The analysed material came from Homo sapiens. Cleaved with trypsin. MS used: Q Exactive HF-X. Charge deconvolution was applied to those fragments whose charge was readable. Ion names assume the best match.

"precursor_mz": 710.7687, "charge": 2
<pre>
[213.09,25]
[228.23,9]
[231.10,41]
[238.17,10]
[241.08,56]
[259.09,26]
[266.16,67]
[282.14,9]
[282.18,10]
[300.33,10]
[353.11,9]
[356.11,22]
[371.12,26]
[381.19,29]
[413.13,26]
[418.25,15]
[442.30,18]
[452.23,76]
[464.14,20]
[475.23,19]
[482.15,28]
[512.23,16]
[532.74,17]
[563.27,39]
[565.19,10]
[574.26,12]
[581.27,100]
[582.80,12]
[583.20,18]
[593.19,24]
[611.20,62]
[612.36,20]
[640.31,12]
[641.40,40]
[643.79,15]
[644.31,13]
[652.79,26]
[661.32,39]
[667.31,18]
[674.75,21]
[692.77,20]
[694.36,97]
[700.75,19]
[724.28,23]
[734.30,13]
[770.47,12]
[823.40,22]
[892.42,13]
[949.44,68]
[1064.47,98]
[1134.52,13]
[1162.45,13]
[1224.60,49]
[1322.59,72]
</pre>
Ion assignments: 231.10 = a2, 241.08 = b2-H2O, 259.09 = b2, 266.16 = y2, 356.11 = b3-H2O, 381.19 = y3, 413.13 = b4-H2O, 452.23 = y4, 475.23 = y9-H3PO4++, 532.74 = y10-H3PO4++, 563.27 = y5-H2O, 581.27 = y5, 694.36 = y6, 823.40 = y7, 892.42 = y8-H3PO4, 949.44 = y9-H3PO4, 1064.47 = y10-H3PO4, 1162.45 = y10
Potential peptides: {"EEDGS[Phospho]EIEADDK[Label:2H(4)]": "99%"}
Theoretical neutral mass: 1419.5228 Da
Explained intensity: 52%
Bonds covered: 7 of 11
Protein's organism: Homo sapiens
Measured neutral mass: 1419.523 Da
Order not fixed by the main ion series: D3-S5, D11-K12